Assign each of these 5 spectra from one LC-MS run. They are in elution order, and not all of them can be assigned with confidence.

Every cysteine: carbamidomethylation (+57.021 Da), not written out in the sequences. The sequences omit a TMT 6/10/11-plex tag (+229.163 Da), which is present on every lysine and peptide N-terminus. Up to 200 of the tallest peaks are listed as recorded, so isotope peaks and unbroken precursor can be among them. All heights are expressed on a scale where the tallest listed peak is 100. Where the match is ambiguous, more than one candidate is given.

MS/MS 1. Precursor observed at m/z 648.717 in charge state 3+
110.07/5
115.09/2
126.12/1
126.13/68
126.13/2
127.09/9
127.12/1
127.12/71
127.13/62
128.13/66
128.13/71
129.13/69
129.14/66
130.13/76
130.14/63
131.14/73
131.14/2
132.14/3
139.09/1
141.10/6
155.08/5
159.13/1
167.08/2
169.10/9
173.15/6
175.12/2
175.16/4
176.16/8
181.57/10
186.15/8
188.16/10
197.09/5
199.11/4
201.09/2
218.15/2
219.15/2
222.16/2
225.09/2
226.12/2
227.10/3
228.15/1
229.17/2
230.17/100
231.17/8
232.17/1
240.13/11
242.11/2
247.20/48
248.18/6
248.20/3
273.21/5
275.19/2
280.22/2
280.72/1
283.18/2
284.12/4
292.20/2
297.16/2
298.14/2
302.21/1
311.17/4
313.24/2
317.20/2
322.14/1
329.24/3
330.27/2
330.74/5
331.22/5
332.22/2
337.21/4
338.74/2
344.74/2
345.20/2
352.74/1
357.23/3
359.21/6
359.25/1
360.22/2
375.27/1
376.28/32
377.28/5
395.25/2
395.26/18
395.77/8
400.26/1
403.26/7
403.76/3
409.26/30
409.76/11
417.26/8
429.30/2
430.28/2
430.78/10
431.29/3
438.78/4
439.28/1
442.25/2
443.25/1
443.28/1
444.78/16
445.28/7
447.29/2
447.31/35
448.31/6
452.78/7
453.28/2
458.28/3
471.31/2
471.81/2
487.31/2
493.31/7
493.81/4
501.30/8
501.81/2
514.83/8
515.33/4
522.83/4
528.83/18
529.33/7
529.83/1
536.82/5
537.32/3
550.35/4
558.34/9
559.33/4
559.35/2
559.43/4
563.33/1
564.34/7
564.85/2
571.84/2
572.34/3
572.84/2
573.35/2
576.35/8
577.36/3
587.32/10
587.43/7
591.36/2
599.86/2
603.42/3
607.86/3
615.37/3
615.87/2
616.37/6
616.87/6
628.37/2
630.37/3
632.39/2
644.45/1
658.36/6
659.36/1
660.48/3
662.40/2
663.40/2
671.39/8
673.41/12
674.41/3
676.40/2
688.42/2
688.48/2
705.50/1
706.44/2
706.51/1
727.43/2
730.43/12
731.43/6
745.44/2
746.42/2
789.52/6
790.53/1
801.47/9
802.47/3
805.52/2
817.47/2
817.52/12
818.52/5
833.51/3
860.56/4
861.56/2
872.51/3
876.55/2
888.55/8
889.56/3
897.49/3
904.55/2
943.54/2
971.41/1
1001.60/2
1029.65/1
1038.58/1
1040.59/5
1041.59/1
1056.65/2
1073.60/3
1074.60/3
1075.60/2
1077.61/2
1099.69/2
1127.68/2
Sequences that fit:
1. KTEAP[+15.9949]AAAGPEAK: 0.70
Ion assignments:
376.28: y1
447.31: y2
576.35: y3
673.41: y4
337.21: y4^2+
730.43: y5
801.47: y6
872.51: y7
943.54: y8
587.43: b1
688.48: b2
344.74: b2^2+
817.52: b3
409.26: b3^2+
888.55: b4
444.78: b4^2+
1001.60: b5
501.30: b5^2+
536.82: b6^2+
572.34: b7^2+
607.86: b8^2+
359.25: y1-17
429.30: y2-18
430.28: y2-17
558.34: y3-18
559.33: y3-17
1038.58: y9-18
400.26: b3-18^2+
563.33: b7-18^2+
559.43: a1
660.48: a2
789.52: a3
860.56: a4
226.12: AGP internal
284.12: GPE internal
297.16: AAGP internal
298.14: PEA internal
230.17: intact tag
126.12: tag reporter
126.13: tag reporter
126.13: tag reporter
127.12: tag reporter
127.12: tag reporter
127.13: tag reporter
128.13: tag reporter
128.13: tag reporter
129.13: tag reporter
129.14: tag reporter
130.13: tag reporter
130.14: tag reporter
131.14: tag reporter
131.14: tag reporter
132.14: tag reporter M+1
231.17: intact tag M+1
232.17: intact tag M+2
377.28: y1 M+1
409.76: b3^2+ M+1
445.28: b4^2+ M+1
448.31: y2 M+1
501.81: b5^2+ M+1
537.32: b6^2+ M+1
572.84: b7^2+ M+1
577.36: y3 M+1
674.41: y4 M+1
731.43: y5 M+1
790.53: a3 M+1
802.47: y6 M+1
818.52: b3 M+1
861.56: a4 M+1
889.56: b4 M+1

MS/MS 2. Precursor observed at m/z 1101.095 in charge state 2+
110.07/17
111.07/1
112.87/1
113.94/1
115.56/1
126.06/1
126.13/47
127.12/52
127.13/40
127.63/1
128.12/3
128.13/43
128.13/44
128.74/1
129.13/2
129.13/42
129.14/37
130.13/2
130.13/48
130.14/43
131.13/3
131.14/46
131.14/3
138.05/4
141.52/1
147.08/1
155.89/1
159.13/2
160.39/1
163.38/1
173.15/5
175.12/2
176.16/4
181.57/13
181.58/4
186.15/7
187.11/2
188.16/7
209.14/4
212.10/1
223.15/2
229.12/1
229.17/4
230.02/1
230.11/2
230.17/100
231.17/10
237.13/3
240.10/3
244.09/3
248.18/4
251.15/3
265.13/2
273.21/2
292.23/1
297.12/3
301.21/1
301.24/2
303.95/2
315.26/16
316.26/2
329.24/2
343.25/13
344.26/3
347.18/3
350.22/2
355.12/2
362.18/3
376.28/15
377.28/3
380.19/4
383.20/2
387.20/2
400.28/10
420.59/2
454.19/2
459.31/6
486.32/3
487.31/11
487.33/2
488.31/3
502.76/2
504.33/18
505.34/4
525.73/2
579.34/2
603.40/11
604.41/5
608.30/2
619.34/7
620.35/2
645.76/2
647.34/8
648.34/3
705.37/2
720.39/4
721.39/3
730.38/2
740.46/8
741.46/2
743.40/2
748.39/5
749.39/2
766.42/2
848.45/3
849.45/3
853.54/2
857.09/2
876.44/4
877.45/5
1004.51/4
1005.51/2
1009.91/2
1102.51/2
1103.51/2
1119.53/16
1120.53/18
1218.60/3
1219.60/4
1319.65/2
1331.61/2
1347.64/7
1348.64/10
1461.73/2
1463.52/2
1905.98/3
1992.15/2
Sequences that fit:
1. IGSCTQQDVELHVQK picked at isotope +1: 0.99
Modified residues: only the fixed ones; Molecular formula: C88[13C]8H160N24[15N]2O30S; Monoisotopic mass: 2199.1723 Da; Bond coverage: 14 of 14
Ion assignments:
376.28: y1
504.33: y2
603.40: y3
740.46: y4
853.54: y5
343.25: b1
400.28: b2
487.31: b3
647.34: b4
748.39: b5
876.44: b6
1004.51: b7
1119.53: b8
1218.60: b9
1347.64: b10
486.32: y2-18
730.38: b5-18
315.26: a1
459.31: a3
619.34: a4
720.39: a5
848.45: a6
1319.65: a10
350.22: LHV internal
362.18: ELH-18 internal
380.19: ELH internal
110.07: imm(H)
230.17: intact tag
126.13: tag reporter
127.12: tag reporter
127.13: tag reporter
128.12: tag reporter
128.13: tag reporter
128.13: tag reporter
129.13: tag reporter
129.13: tag reporter
129.14: tag reporter
130.13: tag reporter
130.13: tag reporter
130.14: tag reporter
131.13: tag reporter
131.14: tag reporter
131.14: tag reporter
111.07: imm(H) M+1
231.17: intact tag M+1
316.26: a1 M+1
344.26: b1 M+1
377.28: y1 M+1
487.33: y2-18 M+1
488.31: b3 M+1
505.34: y2 M+1
604.41: y3 M+1
620.35: a4 M+1
648.34: b4 M+1
721.39: a5 M+1
741.46: y4 M+1
749.39: b5 M+1
849.45: a6 M+1
877.45: b6 M+1
1005.51: b7 M+1
1120.53: b8 M+1
1219.60: b9 M+1
1348.64: b10 M+1

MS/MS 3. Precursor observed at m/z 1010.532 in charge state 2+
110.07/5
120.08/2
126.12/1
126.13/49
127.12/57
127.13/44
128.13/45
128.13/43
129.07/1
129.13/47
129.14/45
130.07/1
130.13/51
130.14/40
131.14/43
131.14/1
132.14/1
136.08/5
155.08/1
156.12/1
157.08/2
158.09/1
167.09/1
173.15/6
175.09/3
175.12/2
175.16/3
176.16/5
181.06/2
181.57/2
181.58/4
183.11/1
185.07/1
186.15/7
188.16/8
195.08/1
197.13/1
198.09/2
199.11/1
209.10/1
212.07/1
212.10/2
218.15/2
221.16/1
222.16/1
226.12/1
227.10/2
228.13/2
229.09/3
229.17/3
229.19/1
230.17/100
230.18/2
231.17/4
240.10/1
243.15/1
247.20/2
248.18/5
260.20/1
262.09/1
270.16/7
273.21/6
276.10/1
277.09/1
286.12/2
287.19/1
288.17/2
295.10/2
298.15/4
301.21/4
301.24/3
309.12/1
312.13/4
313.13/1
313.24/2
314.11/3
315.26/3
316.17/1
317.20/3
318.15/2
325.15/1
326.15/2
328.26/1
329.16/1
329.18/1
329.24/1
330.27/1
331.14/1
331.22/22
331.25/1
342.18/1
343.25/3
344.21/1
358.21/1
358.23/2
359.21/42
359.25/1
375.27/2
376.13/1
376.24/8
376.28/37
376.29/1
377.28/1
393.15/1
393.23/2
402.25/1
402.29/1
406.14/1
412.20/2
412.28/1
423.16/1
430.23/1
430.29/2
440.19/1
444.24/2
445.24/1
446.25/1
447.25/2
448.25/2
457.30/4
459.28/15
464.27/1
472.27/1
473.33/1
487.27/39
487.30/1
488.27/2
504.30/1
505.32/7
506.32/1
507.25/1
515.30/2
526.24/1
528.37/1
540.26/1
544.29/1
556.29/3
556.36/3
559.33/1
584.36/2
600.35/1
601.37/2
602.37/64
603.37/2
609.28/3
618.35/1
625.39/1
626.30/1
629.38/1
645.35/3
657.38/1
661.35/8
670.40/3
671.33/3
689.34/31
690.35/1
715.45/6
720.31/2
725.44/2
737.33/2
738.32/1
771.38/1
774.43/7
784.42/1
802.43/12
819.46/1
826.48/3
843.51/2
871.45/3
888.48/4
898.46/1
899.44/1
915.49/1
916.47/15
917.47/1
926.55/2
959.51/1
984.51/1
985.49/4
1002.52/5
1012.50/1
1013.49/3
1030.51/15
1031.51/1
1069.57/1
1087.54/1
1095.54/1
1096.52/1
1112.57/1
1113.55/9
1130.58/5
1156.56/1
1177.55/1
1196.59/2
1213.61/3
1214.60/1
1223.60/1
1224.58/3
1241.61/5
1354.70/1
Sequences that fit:
1. EQW[+15.9949]LNNM[+15.9949]QIPEK: 0.75
Ion assignments:
376.28: y1
505.32: y2
602.37: y3
715.45: y4
843.51: y5
359.21: b1
487.27: b2
689.34: b3
802.43: b4
916.47: b5
1030.51: b6
1177.55: b7
359.25: y1-17
487.30: y2-18
584.36: y3-18
826.48: y5-17
926.55: y6-64
671.33: b3-18
784.42: b4-18
898.46: b5-18
899.44: b5-17
1012.50: b6-18
1013.49: b6-17
1113.55: b7-64
1241.61: b8-64
1354.70: b9-64
331.22: a1
459.28: a2
661.35: a3
774.43: a4
888.48: a5
1002.52: a6
199.11: PE-28 internal
227.10: PE internal
228.13: LN internal
229.09: NN internal
262.09: NM[+15.9949] internal
276.10: M[+15.9949]Q internal
288.17: W[+15.9949]L-28 internal
316.17: W[+15.9949]L internal
331.14: QW[+15.9949] internal
342.18: LNN internal
376.13: NNM[+15.9949] internal
230.17: intact tag
126.12: tag reporter
126.13: tag reporter
127.12: tag reporter
127.13: tag reporter
128.13: tag reporter
128.13: tag reporter
129.13: tag reporter
129.14: tag reporter
130.13: tag reporter
130.14: tag reporter
131.14: tag reporter
131.14: tag reporter
132.14: tag reporter M+1
231.17: intact tag M+1
377.28: y1 M+1
488.27: b2 M+1
506.32: y2 M+1
603.37: y3 M+1
690.35: b3 M+1
917.47: b5 M+1
1031.51: b6 M+1

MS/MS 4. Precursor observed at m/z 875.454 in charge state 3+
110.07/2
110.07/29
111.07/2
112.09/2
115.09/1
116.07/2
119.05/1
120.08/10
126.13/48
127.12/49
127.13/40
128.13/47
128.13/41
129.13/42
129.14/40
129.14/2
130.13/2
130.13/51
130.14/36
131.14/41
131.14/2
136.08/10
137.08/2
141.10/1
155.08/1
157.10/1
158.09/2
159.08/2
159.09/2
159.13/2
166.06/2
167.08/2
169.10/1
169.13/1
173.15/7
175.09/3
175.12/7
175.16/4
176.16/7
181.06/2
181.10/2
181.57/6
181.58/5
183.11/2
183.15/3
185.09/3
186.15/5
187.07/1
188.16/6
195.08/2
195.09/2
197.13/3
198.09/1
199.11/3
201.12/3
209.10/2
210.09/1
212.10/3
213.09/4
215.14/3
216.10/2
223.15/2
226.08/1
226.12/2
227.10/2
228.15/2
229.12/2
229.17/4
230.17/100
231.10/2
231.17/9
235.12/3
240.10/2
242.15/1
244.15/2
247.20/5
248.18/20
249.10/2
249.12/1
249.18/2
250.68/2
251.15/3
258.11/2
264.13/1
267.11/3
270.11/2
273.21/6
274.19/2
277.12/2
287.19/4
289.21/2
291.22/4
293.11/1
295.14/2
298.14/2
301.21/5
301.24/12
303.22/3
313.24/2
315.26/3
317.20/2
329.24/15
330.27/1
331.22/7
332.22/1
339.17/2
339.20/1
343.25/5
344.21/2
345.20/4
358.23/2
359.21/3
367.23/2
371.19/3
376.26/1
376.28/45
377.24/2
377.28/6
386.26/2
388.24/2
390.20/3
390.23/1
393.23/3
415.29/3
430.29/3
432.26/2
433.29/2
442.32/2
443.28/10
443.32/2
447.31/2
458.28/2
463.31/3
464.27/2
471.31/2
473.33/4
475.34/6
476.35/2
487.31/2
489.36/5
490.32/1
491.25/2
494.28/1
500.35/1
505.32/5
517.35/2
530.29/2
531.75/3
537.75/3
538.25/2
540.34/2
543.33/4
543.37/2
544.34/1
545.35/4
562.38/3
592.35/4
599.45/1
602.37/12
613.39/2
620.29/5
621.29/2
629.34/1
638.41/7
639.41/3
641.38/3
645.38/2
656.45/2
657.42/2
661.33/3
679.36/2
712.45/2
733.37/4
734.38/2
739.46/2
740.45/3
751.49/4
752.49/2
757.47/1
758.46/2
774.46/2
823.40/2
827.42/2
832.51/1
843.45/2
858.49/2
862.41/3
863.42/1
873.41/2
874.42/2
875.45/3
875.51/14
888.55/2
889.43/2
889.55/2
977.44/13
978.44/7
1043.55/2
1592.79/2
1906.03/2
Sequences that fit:
1. CTELEDPMAGSTTIHLYVK picked at isotope +1: 0.99
Modified residues: only the fixed ones; Molecular formula: C109[13C]8H189N25[15N]2O36S2; Monoisotopic mass: 2622.3439 Da; Bond coverage: 12 of 18
Ion assignments:
376.28: y1
475.34: y2
638.41: y3
751.49: y4
888.55: y5
602.37: y8^2+
390.20: b1
491.25: b2
620.29: b3
733.37: b4
862.41: b5
977.44: b6
543.33: y7-17^2+
198.09: AGS-18 internal
216.10: AGS internal
110.07: imm(H)
136.08: imm(Y)
230.17: intact tag
126.13: tag reporter
127.12: tag reporter
127.13: tag reporter
128.13: tag reporter
128.13: tag reporter
129.13: tag reporter
129.14: tag reporter
129.14: tag reporter
130.13: tag reporter
130.13: tag reporter
130.14: tag reporter
131.14: tag reporter
131.14: tag reporter
111.07: imm(H) M+1
137.08: imm(Y) M+1
231.17: intact tag M+1
377.28: y1 M+1
476.35: y2 M+1
621.29: b3 M+1
639.41: y3 M+1
734.38: b4 M+1
752.49: y4 M+1
863.42: b5 M+1
889.55: y5 M+1
978.44: b6 M+1

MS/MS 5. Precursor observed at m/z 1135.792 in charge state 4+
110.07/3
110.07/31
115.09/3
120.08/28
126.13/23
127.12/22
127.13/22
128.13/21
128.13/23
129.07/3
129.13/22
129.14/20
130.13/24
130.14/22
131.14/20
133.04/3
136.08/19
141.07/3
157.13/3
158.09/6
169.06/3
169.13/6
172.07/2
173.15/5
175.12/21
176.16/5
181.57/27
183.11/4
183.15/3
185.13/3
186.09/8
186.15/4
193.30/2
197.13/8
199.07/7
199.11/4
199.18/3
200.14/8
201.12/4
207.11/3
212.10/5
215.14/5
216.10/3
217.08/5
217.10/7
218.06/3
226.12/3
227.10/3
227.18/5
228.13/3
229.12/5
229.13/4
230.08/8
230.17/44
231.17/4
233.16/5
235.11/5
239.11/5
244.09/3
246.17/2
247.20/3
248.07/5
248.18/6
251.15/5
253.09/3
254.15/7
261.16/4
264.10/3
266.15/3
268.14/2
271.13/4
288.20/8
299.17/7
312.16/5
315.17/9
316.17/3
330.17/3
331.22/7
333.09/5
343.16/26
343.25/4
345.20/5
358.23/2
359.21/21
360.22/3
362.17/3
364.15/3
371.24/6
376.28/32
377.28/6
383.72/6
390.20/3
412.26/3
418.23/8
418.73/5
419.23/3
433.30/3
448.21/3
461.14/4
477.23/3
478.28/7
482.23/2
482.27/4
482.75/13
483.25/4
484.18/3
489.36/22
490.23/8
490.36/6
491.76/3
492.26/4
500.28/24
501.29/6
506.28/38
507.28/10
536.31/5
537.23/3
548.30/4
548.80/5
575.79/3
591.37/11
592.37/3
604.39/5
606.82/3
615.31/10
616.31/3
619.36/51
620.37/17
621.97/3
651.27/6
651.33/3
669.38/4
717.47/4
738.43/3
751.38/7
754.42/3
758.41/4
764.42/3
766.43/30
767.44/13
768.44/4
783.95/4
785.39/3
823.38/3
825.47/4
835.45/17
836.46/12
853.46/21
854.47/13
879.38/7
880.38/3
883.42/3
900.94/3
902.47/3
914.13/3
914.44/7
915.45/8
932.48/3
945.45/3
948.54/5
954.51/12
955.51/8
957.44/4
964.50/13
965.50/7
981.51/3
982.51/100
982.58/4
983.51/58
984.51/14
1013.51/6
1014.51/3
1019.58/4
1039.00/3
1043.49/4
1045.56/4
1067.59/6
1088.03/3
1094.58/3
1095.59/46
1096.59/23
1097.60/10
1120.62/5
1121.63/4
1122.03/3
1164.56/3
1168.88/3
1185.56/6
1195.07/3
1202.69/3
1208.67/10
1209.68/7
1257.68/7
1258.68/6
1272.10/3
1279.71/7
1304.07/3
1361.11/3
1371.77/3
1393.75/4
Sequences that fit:
1. EFIFSELLANLYSCGDQNTLM[+15.9949]EESAEQAQRRDEMLR picked at isotope +1: 0.60
2. EFIFSELLANLYSCGDQNTLMEESAEQAQRRDEM[+15.9949]LR picked at isotope +1: 0.25
Ion assignments (top candidate):
175.12: y1
288.20: y2
359.21: b1
506.28: b2
619.36: b3
766.43: b4
853.46: b5
982.51: b6
1095.59: b7
1208.67: b8
1279.71: b9
1393.75: b10
158.09: y1-17
835.45: b5-18
964.50: b6-18
331.22: a1
478.28: a2
591.37: a3
738.43: a4
825.47: a5
954.51: a6
1067.59: a7
157.13: LA-28 internal
185.13: LA internal
186.09: AN internal
197.13: TL-18 internal
199.07: SE-18 internal
199.18: LL-28 internal
200.14: NL-28 internal
207.11: FS-28 internal
215.14: TL internal
216.10: NT internal
217.08: SE internal
217.10: FS-18 internal
218.06: CG internal
227.18: LL internal
228.13: NL internal
233.16: FI-28 internal
235.11: FS internal
244.09: DQ internal
248.07: SC internal
261.16: FI internal
299.17: LAN internal
312.16: SEL-18 internal
330.17: SEL internal
333.09: CGD internal
362.17: TLM[+15.9949] internal
364.15: FSE internal
412.26: LLAN internal
461.14: CGDQ internal
477.23: IFSE internal
120.08: imm(F)
133.04: imm(C(cam))
136.08: imm(Y)
230.17: intact tag
126.13: tag reporter
127.12: tag reporter
127.13: tag reporter
128.13: tag reporter
128.13: tag reporter
129.13: tag reporter
129.14: tag reporter
130.13: tag reporter
130.14: tag reporter
131.14: tag reporter
231.17: intact tag M+1
360.22: b1 M+1
507.28: b2 M+1
592.37: a3 M+1
620.37: b3 M+1
767.44: b4 M+1
768.44: b4 M+2
836.46: b5-18 M+1
854.47: b5 M+1
955.51: a6 M+1
965.50: b6-18 M+1
983.51: b6 M+1
984.51: b6 M+2
1096.59: b7 M+1
1097.60: b7 M+2
1209.68: b8 M+1

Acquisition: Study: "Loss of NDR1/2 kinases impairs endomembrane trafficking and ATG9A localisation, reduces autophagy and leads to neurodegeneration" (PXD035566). Sample origin: Mus musculus. Conditions of this sample: strain: C57BL/6J background; material: hippocampus; time: postnatal day 20; extract: total proteome (phospho-enrichment flow-through), high-pH reversed-phase fraction; tmt mix: 5 control and 5 Ndr1/2 double knockout hippocampi; fraction: high-pH fraction 4. The protease here was trypsin. Spectra from Orbitrap Eclipse, fragmentation method HCD.